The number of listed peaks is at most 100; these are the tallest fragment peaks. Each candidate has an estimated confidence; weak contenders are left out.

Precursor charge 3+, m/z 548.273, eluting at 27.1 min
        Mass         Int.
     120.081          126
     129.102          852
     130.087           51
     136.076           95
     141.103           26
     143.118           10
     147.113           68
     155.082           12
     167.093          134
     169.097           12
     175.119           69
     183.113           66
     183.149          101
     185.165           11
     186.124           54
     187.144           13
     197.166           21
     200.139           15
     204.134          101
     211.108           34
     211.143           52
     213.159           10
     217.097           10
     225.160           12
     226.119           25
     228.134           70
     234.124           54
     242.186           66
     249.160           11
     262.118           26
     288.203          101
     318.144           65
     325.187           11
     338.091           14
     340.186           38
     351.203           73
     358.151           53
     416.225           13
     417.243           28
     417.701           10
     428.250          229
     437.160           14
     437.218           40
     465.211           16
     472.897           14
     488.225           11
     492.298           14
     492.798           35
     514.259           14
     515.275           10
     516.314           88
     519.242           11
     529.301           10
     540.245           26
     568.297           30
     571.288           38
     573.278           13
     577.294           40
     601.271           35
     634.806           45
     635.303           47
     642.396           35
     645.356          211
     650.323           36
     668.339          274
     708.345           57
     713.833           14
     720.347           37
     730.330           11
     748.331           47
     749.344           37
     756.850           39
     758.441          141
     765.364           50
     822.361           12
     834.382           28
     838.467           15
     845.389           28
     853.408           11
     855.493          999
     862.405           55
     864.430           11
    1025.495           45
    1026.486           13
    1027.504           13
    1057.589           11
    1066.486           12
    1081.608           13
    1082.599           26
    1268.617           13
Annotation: 147.113: y1 +K; 204.134: y2 +G; 351.203: y3 +F; 514.259: y4 +Y; 571.288: y5 +G; 668.339: y6 +P; 1025.495: y8 +YH(cam); 577.294: y9++ +K; 1268.617: y10 +D; 634.806: y10++; 708.345: y11++ +F; 765.364: y12++ +N; 228.134: b2 +IN; 720.347: b11++; 129.102: y1-H2O; 130.087: y1-NH3; 186.124: y2-H2O; 845.389: y7-NH3; 756.850: y12-NH3++; 211.108: b2-NH3; 200.139: a2; 318.144: internal PGY; 465.211: internal PGYF; 601.271: internal DKYH(cam); 120.081: Imm-F; 136.076: Imm-Y; 635.303: y10++ isotope
Call: INFDKYH(cam)PGYFGK
ID confidence: 70%
Measured neutral mass: 1641.797 Da

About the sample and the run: Source species: Homo sapiens. Sample conditions: strain: HEK293T; material: cells; treatment: paclitaxel (mitotic arrest); time: mitosis; medium: DMEM with 10% fetal bovine serum; extract: anti-FLAG immunoprecipitation, in-gel digest. The peptides result from digestion with trypsin. The spectra come from Q Exactive HF, and fragmentation was by HCD.